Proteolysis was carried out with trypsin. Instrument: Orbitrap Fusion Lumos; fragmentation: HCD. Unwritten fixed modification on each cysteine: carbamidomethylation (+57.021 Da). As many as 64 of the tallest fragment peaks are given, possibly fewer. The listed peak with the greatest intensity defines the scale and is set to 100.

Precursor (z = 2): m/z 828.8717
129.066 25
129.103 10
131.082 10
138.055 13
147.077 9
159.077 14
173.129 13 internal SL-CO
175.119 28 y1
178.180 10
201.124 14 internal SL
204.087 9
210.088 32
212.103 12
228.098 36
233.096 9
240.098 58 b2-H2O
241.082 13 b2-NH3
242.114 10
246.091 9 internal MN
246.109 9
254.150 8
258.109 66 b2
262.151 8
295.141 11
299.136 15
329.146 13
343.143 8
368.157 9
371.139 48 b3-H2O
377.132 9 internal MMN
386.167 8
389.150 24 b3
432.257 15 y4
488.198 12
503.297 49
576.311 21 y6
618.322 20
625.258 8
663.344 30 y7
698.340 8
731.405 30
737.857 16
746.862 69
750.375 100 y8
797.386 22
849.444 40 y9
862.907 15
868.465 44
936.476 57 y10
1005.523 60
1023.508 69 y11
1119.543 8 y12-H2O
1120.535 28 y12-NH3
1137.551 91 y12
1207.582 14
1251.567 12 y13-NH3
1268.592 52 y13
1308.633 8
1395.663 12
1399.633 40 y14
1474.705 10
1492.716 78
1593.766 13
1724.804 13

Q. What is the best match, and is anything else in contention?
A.
1. EQMMNSSVSSGSGSLR - 99%

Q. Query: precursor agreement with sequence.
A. Computed m/z 828.8694, giving +2.7 ppm error.